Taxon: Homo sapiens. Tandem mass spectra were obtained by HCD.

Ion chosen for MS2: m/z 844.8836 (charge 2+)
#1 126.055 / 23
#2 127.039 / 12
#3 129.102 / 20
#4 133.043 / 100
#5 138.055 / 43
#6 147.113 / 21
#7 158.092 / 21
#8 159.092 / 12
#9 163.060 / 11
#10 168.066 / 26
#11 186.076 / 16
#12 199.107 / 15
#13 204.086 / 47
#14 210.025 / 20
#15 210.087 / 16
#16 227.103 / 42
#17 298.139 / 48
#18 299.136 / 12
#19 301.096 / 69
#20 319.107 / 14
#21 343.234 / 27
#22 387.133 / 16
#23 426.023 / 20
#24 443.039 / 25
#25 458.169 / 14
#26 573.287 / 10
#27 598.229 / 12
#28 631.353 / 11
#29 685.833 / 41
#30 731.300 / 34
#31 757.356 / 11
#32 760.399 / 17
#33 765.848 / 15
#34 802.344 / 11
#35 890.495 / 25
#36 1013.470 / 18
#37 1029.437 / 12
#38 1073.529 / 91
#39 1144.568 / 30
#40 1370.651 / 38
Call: GTC[Carbamidomethyl]PEAPTDEC[Carbamidomethyl]KPVK
Match probability: 99%
PTMs: carbamidomethylation on C3 and carbamidomethylation on C11
Calculated mass: 1687.7546 Da
Mass error: -1.1 ppm
Intensity explained: 58%
Cleavages seen: 8 of 14
Taxon: Homo sapiens
Residues whose order the peaks leave open: G1-T2, P4-E5, P7-D9, C11-K12, P13-V14
Fragment annotation:
129.102,y1-H2O
133.043,Imm-C(cam)
147.113,y1
298.139,internal PEA
301.096,b3-H2O
319.107,b3
343.234,y3
387.133,internal C[Carbamidomethyl]PE
458.169,internal C[Carbamidomethyl]PEA
598.229,b6-H2O
631.353,y5
685.833,y12++
731.300,internal PTDEC[Carbamidomethyl]K
760.399,y6
765.848,y13++
1073.529,y9
1144.568,y10
1370.651,y12